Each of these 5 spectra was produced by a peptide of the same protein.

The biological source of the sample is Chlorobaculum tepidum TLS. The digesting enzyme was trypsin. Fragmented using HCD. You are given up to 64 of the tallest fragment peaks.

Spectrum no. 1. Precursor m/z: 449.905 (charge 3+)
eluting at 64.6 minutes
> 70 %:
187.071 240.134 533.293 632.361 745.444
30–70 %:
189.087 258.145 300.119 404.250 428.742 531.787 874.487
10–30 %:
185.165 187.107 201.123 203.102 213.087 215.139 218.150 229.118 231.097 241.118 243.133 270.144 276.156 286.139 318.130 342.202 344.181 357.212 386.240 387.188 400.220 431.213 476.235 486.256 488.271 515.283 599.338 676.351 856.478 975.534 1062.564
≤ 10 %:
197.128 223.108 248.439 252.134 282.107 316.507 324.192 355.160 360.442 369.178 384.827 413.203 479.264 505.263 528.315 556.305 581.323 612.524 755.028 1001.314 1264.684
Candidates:
- DAVSTELVEKEK (prob. 0.99)
Ion assignments: y2 = 276.156 | y3 = 404.250 | y4 = 533.293 | y5 = 632.361 | y6 = 745.444 | y7 = 874.487 | y8 = 975.534 | y8++ = 488.271 | y9 = 1062.564 | y9++ = 531.787 | y10++ = 581.323 | b2 = 187.071 | b3 = 286.139 | y3-H2O = 386.240 | y4-H2O = 515.283 | y7-H2O = 856.478 | y7-H2O++ = 428.742 | y8-H2O++ = 479.264 | b4-H2O = 355.160 | a3 = 258.145 | internal VS = 187.107 | internal ST = 189.087 | internal VE-CO = 201.123 | internal TE-CO = 203.102 | internal TE-H2O = 213.087 | internal EL-CO = 215.139 | internal VE = 229.118 | internal TE = 231.097 | internal EL = 243.133 | internal STE-H2O = 300.119 | internal STE = 318.130 | internal ELV-H2O = 324.192 | internal ELV = 342.202 | internal TEL = 344.181 | internal VEK = 357.212 | internal EKE-H2O = 369.178 | internal EKE = 387.188 | internal STEL = 431.213 | internal VEKE = 486.256

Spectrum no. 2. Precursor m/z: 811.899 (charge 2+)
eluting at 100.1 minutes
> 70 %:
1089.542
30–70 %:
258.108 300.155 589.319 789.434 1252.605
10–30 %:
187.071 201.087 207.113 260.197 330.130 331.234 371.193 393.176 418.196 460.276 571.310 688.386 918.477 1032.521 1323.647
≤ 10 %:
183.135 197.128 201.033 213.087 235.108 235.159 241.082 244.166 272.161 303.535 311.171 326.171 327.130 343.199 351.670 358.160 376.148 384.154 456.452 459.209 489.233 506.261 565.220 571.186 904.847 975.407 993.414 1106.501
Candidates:
- LGEAYGNETVEEALK (prob. 0.99)
Ion assignments: y2 = 260.197 | y3 = 331.234 | y4 = 460.276 | y5 = 589.319 | y6 = 688.386 | y7 = 789.434 | y8 = 918.477 | y9 = 1032.521 | y10 = 1089.542 | y11 = 1252.605 | y12 = 1323.647 | b3 = 300.155 | b4 = 371.193 | y5-H2O = 571.310 | a3 = 272.161 | a4 = 343.199 | internal GE = 187.071 | internal EA = 201.087 | internal AY-CO = 207.113 | internal AY = 235.108 | internal GEA = 258.108 | internal EEA = 330.130 | internal VEE = 358.160 | internal ETVE = 459.209

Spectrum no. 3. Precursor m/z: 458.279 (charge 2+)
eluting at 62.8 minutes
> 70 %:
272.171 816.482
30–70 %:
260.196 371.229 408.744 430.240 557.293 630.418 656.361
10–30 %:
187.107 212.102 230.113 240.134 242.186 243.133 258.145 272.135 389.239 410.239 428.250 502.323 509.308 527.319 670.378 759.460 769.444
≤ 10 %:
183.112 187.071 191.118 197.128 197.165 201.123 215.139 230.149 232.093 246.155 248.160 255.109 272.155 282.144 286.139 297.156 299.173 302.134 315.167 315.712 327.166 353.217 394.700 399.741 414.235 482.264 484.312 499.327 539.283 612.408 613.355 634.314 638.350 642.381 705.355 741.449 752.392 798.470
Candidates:
- VGEKLELK (prob. 0.99)
Ion assignments: y2 = 260.196 | y3 = 389.239 | y4 = 502.323 | y5 = 630.418 | y5++ = 315.712 | y6 = 759.460 | y7 = 816.482 | y7++ = 408.744 | b3 = 286.139 | b4 = 414.235 | b5 = 527.319 | b6 = 656.361 | b7 = 769.444 | y2-H2O = 242.186 | y3-H2O = 371.229 | y4-H2O = 484.312 | y5-H2O = 612.408 | y6-H2O = 741.449 | y7-H2O = 798.470 | y7-H2O++ = 399.741 | b5-H2O = 509.308 | b6-H2O = 638.350 | a3 = 258.145 | a5 = 499.327 | internal GE = 187.071 | internal LE-CO = 215.139 | internal LE = 243.133 | internal GEK-H2O = 297.156 | internal GEK = 315.167 | internal GEKL = 428.250

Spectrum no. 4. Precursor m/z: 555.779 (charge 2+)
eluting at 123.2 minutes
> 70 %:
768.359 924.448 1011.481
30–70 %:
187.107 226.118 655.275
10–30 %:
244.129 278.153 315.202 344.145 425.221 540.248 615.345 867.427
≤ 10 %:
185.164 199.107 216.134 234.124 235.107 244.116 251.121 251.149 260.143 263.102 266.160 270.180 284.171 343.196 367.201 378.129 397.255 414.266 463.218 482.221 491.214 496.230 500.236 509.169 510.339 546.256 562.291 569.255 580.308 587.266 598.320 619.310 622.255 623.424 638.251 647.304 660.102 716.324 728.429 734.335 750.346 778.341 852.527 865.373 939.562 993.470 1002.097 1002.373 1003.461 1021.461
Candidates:
- VSGVLDDFMK (prob. 0.99)
Ion assignments: y2 = 278.153 | y3 = 425.221 | y4 = 540.248 | y5 = 655.275 | y6 = 768.359 | y7 = 867.427 | y8 = 924.448 | y9 = 1011.481 | b2 = 187.107 | b3 = 244.129 | b4 = 343.196 | y2-H2O = 260.143 | y5-NH3 = 638.251 | y6-H2O = 750.346 | y9-H2O = 993.470 | b3-H2O = 226.118 | a3 = 216.134 | a4 = 315.202 | internal DF-CO = 235.107 | internal DF = 263.102 | internal GVL = 270.180 | internal LDD = 344.145 | internal DDF = 378.129 | internal LDDF = 491.214 | internal DDFM = 509.169
Another precursor seems to contribute: KATLSNLSTQLLIHK, 3+, precursor 556.33. Ions: y2 = 284.171 | y3 = 397.255 | y4 = 510.339 | b6 = 615.345 | y5 = 623.424 | b7 = 728.429 | y7 = 852.527 | y8 = 939.562

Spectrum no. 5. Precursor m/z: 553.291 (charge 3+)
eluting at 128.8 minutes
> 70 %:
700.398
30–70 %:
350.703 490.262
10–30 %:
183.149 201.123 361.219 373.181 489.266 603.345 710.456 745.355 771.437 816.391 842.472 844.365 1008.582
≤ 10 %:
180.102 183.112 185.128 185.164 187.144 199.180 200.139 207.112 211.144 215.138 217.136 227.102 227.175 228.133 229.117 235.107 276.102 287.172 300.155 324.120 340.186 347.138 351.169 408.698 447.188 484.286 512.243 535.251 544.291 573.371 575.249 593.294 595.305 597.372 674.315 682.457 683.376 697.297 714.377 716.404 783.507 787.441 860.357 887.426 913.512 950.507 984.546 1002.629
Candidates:
- DLAM[Oxidation]QVAAAAPIEVSR (prob. 0.99)
Ion assignments: y3 = 361.219 | y4 = 490.262 | y5 = 603.345 | y6 = 700.398 | y6++ = 350.703 | y7 = 771.437 | y8 = 842.472 | y9 = 913.512 | y10 = 984.546 | b2 = 229.117 | b3 = 300.155 | b4 = 447.188 | b5 = 575.249 | b6 = 674.315 | b7 = 745.355 | b8 = 816.391 | b9 = 887.426 | y6-NH3 = 683.376 | a2 = 201.123 | internal PI-CO = 183.149 | internal LA = 185.128 | internal QV-CO = 200.139 | internal PI = 211.144 | internal QV = 228.133 | internal M[Oxidation]Q = 276.102 | internal PIE = 340.186 | internal AM[Oxidation]Q = 347.138
Another precursor seems to contribute: RVEVLIYANDALKR, 3+, precursor 553.99. Ions: b4 = 484.286 | b5 = 597.372 | b6 = 710.456 | y6 = 716.404 | y7 = 787.441 | y8 = 950.507

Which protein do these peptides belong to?
Elongation factor Ts (tsf, Q8KBK7).

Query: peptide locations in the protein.
LGEAYGNETVEEALK (118-132), VGEKLELK (138-145), DLAMQVAAAAPIEVSR (187-202), DAVSTELVEKEK (203-214), VSGVLDDFMK (261-270).

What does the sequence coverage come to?
Together they cover 61 out of 288 residues (21%).